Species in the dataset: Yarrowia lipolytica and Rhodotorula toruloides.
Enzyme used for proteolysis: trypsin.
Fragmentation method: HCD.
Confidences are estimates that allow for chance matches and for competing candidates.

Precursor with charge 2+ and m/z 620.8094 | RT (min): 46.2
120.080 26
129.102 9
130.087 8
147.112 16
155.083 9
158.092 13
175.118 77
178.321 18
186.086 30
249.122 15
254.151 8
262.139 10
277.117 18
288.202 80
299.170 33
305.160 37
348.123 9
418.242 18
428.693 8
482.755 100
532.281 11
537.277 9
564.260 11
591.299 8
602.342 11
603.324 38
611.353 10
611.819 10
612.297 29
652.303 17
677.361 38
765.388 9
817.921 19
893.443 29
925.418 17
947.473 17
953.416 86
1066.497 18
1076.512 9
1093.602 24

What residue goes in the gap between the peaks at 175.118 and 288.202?
Spacing 113.084 -> leucine or isoleucine (L/I), residue mass 113.084.

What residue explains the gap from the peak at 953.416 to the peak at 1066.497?
The match is leucine or isoleucine (L/I): gap 113.081, residue mass 113.084.

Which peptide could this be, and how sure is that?
FEMRPYEIR (90%)

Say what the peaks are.
y7++: 482.76
b7: 953.42
y2: 288.20
y1: 175.12
y5: 677.36
parent-NH3++: 612.30
immonium F: 120.08
b8: 1066.50
b2: 277.12
y7-NH3: 947.47
a7: 925.42
a2: 249.12
y1-NH3: 158.09
b4: 564.26
y8-NH3: 1076.51

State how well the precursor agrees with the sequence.
Using the theoretical m/z of 620.8108, one obtains an error of -2.2 ppm.

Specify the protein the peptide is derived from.
U3 small nucleolar ribonucleoprotein protein IMP4 (Rt10032_c05g2212, A0A511KDZ9, Rhodotorula toruloides), residues 248 to 256; it is shared, with other genes numbering 2.